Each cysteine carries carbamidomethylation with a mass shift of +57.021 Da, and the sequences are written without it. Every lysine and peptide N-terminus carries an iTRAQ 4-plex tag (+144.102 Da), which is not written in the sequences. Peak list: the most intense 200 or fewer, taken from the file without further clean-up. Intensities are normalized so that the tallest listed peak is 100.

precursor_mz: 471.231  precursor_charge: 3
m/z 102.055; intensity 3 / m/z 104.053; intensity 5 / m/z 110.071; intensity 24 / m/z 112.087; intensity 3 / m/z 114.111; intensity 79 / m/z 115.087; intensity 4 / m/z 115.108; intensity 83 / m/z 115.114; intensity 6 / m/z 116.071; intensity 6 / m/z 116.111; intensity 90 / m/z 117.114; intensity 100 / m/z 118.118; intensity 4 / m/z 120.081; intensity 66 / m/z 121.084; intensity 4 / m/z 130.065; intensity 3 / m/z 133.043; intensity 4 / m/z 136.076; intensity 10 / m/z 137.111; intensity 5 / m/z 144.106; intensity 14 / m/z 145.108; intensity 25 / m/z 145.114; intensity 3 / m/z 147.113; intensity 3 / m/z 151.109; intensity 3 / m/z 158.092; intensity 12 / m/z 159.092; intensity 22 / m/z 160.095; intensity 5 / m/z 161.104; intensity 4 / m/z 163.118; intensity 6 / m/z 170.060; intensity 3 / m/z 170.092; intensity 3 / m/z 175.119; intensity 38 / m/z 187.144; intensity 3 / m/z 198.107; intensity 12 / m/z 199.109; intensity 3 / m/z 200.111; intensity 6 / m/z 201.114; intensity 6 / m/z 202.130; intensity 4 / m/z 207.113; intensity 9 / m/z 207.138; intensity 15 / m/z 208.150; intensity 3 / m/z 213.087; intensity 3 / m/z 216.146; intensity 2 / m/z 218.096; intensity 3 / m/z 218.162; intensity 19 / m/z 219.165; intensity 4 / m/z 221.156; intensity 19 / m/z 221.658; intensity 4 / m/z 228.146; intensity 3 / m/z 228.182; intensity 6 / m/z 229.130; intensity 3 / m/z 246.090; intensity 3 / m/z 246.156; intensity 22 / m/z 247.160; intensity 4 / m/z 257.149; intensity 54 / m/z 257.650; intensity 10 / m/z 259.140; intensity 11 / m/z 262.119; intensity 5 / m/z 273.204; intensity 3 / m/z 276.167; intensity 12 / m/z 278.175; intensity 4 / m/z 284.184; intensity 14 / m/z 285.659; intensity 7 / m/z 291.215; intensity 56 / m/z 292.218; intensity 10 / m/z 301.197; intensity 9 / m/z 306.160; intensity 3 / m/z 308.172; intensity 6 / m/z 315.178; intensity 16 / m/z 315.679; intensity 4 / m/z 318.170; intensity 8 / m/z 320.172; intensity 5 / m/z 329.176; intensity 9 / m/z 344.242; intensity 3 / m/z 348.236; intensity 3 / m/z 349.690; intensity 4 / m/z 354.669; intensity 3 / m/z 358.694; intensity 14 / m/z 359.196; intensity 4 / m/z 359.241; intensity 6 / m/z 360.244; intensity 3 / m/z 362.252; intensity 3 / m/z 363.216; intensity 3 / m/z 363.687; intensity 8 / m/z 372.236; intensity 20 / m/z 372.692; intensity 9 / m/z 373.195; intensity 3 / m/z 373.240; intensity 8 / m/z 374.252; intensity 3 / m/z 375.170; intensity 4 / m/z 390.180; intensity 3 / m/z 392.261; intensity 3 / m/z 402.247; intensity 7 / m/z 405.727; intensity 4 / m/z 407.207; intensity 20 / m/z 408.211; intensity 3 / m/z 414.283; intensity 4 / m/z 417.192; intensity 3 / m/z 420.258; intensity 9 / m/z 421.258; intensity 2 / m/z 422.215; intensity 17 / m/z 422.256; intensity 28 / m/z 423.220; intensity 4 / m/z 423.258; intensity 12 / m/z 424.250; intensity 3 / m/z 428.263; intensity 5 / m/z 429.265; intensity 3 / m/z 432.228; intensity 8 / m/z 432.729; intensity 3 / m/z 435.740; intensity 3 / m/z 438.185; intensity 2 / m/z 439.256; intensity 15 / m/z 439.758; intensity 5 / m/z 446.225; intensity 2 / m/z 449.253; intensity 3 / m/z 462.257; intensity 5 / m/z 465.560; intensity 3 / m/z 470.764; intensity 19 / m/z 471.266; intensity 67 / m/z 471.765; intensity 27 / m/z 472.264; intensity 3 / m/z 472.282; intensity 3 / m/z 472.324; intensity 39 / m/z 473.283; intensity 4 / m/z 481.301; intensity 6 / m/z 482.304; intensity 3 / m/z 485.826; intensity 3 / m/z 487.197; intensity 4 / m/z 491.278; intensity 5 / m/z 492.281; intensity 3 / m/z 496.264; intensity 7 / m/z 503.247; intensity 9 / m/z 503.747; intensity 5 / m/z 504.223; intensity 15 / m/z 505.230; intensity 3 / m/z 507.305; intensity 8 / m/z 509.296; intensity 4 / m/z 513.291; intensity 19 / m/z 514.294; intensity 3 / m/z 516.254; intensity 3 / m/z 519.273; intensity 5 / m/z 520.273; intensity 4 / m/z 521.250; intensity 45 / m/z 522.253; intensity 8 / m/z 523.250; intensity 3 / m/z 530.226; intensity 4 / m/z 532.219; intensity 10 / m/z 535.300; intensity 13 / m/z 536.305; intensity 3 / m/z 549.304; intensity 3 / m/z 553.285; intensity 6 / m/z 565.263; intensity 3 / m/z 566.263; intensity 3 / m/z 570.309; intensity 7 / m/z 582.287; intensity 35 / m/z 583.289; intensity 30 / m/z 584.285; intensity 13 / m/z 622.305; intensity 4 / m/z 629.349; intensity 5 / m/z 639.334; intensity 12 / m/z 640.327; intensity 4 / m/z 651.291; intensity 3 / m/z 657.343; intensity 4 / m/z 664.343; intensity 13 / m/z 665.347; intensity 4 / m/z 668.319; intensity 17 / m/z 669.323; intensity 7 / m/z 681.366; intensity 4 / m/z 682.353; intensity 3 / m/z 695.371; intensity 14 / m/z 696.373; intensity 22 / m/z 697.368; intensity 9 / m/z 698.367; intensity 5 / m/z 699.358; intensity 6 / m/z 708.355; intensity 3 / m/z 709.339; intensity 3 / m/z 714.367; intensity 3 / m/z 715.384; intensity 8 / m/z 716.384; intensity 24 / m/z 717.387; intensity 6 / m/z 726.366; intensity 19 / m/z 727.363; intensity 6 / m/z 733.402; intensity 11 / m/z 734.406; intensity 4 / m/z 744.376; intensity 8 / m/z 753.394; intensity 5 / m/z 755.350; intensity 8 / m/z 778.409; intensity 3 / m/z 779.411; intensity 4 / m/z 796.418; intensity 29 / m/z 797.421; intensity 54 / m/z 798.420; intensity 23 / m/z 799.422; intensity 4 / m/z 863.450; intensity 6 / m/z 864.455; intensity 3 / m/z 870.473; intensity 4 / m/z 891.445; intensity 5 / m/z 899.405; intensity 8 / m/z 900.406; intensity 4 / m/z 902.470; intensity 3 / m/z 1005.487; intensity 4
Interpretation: RPDGSSFNMTR (very high)
Bonds covered: 9 of 10; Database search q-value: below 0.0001; Stretches of unproven order: P2-D3
Peak labels: imm. M at 104.053, imm. R-NH3 at 112.087, reporter ion at 114.111, reporter ion at 115.108, reporter ion at 115.114, reporter ion at 116.111, reporter ion at 117.114, reporter ion+i at 118.118, imm. F at 120.081, imm. F+i at 121.084, whole tag at 145.108, b1^2 at 151.109, y1-NH3 at 158.092, y1 at 175.119, b3^2 at 257.149, b3^2+i at 257.650, y2-NH3 at 259.140, y2 at 276.167, b4^2 at 285.659, b5-H2O^2 at 320.172, b5^2 at 329.176, b6-H2O^2 at 363.687, b6^2 at 372.692, b6^2+i at 373.195, y3-NH3 at 390.180, y3 at 407.207, y3+i at 408.211, b7^2 at 446.225, prec-NH3^3 at 465.560, b3-NH3 at 496.264, b8^2 at 503.247, b8^2+i at 503.747, y4-NH3 at 504.223, y4-NH3+i at 505.230, b3 at 513.291, b3+i at 514.294, y4 at 521.250, y4+i at 522.253, b4-NH3 at 553.285, b4 at 570.309, a5 at 629.349, b5-H2O at 639.334, y5-NH3 at 651.291, b5 at 657.343, y5 at 668.319, y5+i at 669.323, a6 at 716.384, a6+i at 717.387, b6-H2O at 726.366, b6-H2O+i at 727.363, b6 at 744.376, y6 at 755.350, a7 at 863.450, a7+i at 864.455, b7 at 891.445, y8 at 899.405, y8+i at 900.406, b8 at 1005.487

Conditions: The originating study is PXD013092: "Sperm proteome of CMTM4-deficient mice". Organism: Mus musculus. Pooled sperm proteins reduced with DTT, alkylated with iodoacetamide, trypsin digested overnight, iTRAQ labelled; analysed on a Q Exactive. Sample details: material: sperm; itraq mix: Cmtm4 knockout and wild type. Proteolysis: trypsin. Measured on Q Exactive.